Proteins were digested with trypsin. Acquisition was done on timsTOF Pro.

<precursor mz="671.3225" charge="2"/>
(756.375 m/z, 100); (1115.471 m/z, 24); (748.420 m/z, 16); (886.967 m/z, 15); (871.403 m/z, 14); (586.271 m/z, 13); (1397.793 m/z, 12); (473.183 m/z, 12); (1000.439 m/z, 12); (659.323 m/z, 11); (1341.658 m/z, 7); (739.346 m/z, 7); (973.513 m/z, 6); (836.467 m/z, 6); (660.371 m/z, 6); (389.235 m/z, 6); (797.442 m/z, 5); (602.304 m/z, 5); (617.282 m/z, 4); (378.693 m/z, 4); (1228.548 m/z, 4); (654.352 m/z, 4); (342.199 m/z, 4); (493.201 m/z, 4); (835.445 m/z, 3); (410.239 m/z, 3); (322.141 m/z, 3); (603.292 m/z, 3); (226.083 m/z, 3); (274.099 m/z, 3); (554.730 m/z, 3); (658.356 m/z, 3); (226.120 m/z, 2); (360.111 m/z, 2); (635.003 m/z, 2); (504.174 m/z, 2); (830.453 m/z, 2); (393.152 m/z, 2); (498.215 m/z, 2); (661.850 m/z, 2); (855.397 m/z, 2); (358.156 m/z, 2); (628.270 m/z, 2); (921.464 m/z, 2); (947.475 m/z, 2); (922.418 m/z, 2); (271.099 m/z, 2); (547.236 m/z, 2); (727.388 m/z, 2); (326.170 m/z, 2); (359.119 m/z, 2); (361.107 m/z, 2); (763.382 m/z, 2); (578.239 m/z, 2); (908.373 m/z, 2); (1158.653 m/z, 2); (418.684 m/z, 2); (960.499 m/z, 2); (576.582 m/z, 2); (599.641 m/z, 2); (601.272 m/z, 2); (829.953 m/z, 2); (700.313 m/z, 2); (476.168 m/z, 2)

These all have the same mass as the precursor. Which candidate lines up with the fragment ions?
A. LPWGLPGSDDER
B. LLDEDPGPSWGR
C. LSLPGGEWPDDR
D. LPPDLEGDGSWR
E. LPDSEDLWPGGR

LLDEDPGPSWGR, choice B. b and y ions that find a matching peak: 1 for A, 10 for B, 2 for C, 1 for D and 2 for E.

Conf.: near certain, 99%
Labelled peaks: 342.20 b3, 378.69 y7++, 473.18 internal LDED, 586.27 b5, 602.30 y5, 659.32 y6, 739.35 y7-NH3, 756.38 y7, 871.40 y8, 1000.44 y9, 1115.47 y10, 1228.55 y11